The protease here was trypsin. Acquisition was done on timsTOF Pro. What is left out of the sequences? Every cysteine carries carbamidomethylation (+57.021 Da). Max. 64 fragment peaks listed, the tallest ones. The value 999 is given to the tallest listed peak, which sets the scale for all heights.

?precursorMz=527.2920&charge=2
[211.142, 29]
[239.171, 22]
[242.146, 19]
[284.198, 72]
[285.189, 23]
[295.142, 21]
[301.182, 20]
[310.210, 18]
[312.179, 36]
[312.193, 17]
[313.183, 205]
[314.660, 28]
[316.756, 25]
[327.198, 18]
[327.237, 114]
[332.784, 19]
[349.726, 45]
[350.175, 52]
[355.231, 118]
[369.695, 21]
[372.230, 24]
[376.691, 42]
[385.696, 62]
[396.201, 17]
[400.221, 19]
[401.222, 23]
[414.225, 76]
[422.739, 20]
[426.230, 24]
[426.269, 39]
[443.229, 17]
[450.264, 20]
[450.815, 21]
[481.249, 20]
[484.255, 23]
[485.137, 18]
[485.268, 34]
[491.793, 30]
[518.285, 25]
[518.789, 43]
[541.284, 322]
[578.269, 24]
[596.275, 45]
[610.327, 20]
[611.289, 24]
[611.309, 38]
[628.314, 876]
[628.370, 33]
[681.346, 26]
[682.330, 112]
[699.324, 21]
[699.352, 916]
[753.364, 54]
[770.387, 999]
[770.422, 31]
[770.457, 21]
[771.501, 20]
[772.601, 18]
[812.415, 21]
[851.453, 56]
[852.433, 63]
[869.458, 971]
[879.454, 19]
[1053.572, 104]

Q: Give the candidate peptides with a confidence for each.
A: AIVAASGATHR (high)

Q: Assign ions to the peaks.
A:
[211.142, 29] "n/a"
[239.171, 22] "n/a"
[242.146, 19] "n/a"
[284.198, 72] "b3"
[285.189, 23] "n/a"
[295.142, 21] "n/a"
[301.182, 20] "n/a"
[310.210, 18] "n/a"
[312.179, 36] "y2"
[312.193, 17] "n/a"
[313.183, 205] "n/a"
[314.660, 28] "y6²⁺"
[316.756, 25] "n/a"
[327.198, 18] "n/a"
[327.237, 114] "a4"
[332.784, 19] "n/a"
[349.726, 45] "n/a"
[350.175, 52] "y7²⁺"
[355.231, 118] "b4"
[369.695, 21] "n/a"
[372.230, 24] "n/a"
[376.691, 42] "y8-H2O²⁺"
[385.696, 62] "y8²⁺"
[396.201, 17] "y3-NH3"
[400.221, 19] "n/a"
[401.222, 23] "n/a"
[414.225, 76] "n/a"
[422.739, 20] "n/a"
[426.230, 24] "y9-H2O²⁺"
[426.269, 39] "b5"
[443.229, 17] "n/a"
[450.264, 20] "n/a"
[450.815, 21] "n/a"
[481.249, 20] "n/a"
[484.255, 23] "y4"
[485.137, 18] "n/a"
[485.268, 34] "n/a"
[491.793, 30] "n/a"
[518.285, 25] "p-H2O²⁺"
[518.789, 43] "p-NH3²⁺"
[541.284, 322] "y5"
[578.269, 24] "n/a"
[596.275, 45] "n/a"
[610.327, 20] "n/a"
[611.289, 24] "y6-NH3"
[611.309, 38] "n/a"
[628.314, 876] "y6"
[628.370, 33] "n/a"
[681.346, 26] "y7-H2O"
[682.330, 112] "y7-NH3"
[699.324, 21] "n/a"
[699.352, 916] "y7"
[753.364, 54] "y8-NH3"
[770.387, 999] "y8"
[770.422, 31] "n/a"
[770.457, 21] "n/a"
[771.501, 20] "n/a"
[772.601, 18] "n/a"
[812.415, 21] "n/a"
[851.453, 56] "y9-H2O"
[852.433, 63] "y9-NH3"
[869.458, 971] "y9"
[879.454, 19] "b10"
[1053.572, 104] "p"

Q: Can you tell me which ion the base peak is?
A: Peak m/z 770.387 -> y8: the last 8 residues (AASGATHR), charge 1+.

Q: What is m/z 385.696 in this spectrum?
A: The ion at m/z 385.696 is y8²⁺, corresponding to the last 8 residues (AASGATHR), charge 2+.

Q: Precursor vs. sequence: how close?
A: The calculated m/z equals 527.2936; accordingly, the error equals -3.1 ppm.

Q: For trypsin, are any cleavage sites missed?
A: No, none.